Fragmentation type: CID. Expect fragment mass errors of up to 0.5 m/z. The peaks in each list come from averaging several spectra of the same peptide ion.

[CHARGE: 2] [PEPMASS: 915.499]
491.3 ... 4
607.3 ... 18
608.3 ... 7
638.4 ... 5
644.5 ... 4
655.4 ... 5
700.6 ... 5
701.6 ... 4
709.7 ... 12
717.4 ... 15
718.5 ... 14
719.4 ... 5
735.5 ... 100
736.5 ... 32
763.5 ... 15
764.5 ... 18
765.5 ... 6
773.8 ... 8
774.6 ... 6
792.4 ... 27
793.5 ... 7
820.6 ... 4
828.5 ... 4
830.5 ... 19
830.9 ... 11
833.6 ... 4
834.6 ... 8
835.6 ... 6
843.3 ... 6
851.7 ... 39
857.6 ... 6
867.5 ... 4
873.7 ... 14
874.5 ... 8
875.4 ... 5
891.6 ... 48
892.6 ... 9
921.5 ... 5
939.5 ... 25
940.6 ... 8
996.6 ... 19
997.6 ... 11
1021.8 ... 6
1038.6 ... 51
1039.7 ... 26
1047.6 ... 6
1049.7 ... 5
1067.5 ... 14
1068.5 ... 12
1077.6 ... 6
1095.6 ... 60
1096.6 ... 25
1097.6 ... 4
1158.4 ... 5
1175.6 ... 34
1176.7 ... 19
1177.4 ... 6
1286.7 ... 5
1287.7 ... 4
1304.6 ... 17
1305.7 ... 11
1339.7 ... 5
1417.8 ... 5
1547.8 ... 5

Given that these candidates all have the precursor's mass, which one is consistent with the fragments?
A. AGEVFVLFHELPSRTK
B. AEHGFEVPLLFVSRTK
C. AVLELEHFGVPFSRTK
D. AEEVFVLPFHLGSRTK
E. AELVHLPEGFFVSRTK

Best fit: C
b and y ions matched: 6 for A, 6 for B, 18 for C, 4 for D and 5 for E.

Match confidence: 0.99
Peaks accounted for: {"y6": 735.5, "b10": 1095.6, "y9": 1038.6, "y8": 891.6, "y10": 1175.6, "y6 isotope": 736.5, "b7": 792.4, "y9 isotope": 1039.7, "b8": 939.5, "b10 isotope": 1096.6, "b9": 996.6, "y10 isotope": 1176.7, "y14++": 830.5, "a7": 764.5, "y11": 1304.6, "y6-H2O": 717.4, "y12++": 709.7, "y11 isotope": 1305.7, "b9 isotope": 997.6, "y8 isotope": 892.6, "y7": 834.6, "b8 isotope": 940.6, "b7 isotope": 793.5, "b10-H2O": 1077.6, "y12": 1417.8, "y11-H2O": 1286.7, "b6": 655.4, "b8-H2O": 921.5, "y5": 638.4, "b12": 1339.7, "y4": 491.3}